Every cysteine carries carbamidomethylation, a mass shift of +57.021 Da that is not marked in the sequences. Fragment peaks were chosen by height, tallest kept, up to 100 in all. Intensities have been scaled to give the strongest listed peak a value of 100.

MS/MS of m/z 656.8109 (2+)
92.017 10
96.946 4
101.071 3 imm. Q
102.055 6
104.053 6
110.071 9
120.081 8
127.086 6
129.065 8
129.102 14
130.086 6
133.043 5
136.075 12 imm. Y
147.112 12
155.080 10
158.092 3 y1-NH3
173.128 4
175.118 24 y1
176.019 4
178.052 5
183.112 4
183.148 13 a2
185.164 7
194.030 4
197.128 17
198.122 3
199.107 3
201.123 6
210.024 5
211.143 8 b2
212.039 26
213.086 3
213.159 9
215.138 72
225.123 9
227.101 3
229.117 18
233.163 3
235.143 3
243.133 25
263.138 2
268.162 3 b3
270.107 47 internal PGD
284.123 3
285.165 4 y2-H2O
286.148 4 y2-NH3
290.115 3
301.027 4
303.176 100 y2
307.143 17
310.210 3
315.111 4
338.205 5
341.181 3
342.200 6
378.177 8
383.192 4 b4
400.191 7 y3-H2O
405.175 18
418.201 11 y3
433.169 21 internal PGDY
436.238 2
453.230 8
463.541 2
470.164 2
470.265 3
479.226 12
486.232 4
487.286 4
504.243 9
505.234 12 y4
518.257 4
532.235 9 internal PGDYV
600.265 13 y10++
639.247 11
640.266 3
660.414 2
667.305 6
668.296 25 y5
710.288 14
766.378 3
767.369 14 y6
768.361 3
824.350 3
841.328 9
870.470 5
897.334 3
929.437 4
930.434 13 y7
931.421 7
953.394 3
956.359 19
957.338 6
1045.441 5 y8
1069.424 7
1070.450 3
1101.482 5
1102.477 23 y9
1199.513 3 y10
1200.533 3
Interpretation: LPGDYVYSN[Deamidated]QR
Estimated confidence: 99%
Modifications: deamidation on N9 | Formula: C58H85N15O20 | Backbone bonds with an ion: 10 of 10 | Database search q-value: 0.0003 | Protein match: Plastocyanin-like domain-containing protein (NITMOv2_3660, A0A0K2GHG0) | Residues: 1555-1565 | Taxon: Nitrospira moscoviensis | Precursor neutral mass: 1311.607 Da | Residues the ladder does not order: none

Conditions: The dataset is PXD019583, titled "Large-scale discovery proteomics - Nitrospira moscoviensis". Sample species: Nitrospira moscoviensis. The sample: run type: fraction series; strain: M-1; genome: NZ_CP011801.1; material: cells; medium: NOB mineral salts medium with nitrite; setting: membrane bioreactor, steady state; extract: soluble protein fraction, high pH reversed-phase fractionated; fraction: high pH fraction 3. Proteins were digested with trypsin. Mass spectrometer: Q Exactive.